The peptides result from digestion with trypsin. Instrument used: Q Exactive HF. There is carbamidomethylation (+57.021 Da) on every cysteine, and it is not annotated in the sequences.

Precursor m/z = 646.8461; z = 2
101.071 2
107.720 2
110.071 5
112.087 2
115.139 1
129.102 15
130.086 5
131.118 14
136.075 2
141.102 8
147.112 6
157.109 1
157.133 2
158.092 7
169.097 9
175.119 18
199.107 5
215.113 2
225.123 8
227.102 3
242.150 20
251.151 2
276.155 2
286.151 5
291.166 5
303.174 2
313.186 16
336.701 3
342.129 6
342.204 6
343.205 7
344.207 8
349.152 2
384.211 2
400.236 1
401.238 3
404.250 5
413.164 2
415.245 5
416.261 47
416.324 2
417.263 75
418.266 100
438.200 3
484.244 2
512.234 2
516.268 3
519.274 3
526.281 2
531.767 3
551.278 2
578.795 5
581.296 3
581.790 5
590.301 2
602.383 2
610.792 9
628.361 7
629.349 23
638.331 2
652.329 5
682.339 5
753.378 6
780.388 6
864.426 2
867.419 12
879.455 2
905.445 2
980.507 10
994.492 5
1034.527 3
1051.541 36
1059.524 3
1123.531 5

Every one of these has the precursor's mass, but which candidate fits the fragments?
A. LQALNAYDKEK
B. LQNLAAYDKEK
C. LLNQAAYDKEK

Option: A; peptide: LQALNAYDKEK.

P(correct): 99%
Marked peaks:
1051.541	y9
242.150	b2
313.186	b3
129.102	y1-H2O
867.419	y7
980.507	y8
225.123	b2-NH3
147.112	y1
753.378	y6
404.250	y3
581.790	y10-NH3 2+
682.339	y5
130.086	y1-NH3
581.296	y10-H2O 2+
519.274	y4
638.331	precursor-NH3 2+
136.075	imm. Y
590.301	y10 2+
101.071	imm. Q
349.152	int(NAY)
276.155	y2